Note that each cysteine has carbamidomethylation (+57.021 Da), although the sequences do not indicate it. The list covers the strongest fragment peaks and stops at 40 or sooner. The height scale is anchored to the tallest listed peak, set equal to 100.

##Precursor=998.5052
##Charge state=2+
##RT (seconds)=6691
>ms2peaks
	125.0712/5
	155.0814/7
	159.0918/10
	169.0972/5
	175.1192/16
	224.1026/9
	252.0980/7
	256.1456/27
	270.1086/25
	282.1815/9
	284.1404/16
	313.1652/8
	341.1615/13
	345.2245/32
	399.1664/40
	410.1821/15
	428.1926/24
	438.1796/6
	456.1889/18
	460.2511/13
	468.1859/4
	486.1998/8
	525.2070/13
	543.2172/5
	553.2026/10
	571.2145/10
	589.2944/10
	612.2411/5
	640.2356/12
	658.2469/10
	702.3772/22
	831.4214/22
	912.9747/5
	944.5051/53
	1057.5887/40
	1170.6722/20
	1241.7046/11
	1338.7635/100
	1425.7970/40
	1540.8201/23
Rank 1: DGPWDSPALILELEDAVR
Conf.: 99%
Other candidates: -
Modified residues: none
Elemental formula: C89H138N22O30
Theoretical neutral mass: 1994.9949 Da
Matched intensity: 91%
Taxon: Homo sapiens
Neutral mass: 1994.996 Da
Order not shown by the fragments: D1-P3, A16-V17
Peak identities: [(1338.76, "y12"), (944.51, "y8"), (1057.59, "y9"), (1425.80, "y13"), (399.17, "int. PWD"), (345.22, "y3"), (256.15, "int. PW-CO"), (270.11, "b3"), (428.19, "a4"), (1540.82, "y14"), (702.38, "y6"), (831.42, "y7"), (1170.67, "y10"), (456.19, "b4"), (284.14, "int. PW"), (175.12, "y1"), (460.25, "y4"), (341.16, "int. GPW"), (640.24, "b6-H2O"), (1241.70, "y11"), (658.25, "b6"), (571.21, "b5"), (589.29, "y5"), (553.20, "b5-H2O"), (159.09, "imm(W)"), (282.18, "int. PAL"), (486.20, "int. PWDS"), (155.08, "int. GP"), (252.10, "b3-H2O"), (438.18, "b4-H2O"), (543.22, "a5"), (169.10, "int. PA")]

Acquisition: Species of origin: Homo sapiens. Recorded for this sample: material: cerebrospinal fluid; method: label-free nanoLC-MS/MS, Q Exactive DDA Top12. MS/MS fragmentation: HCD.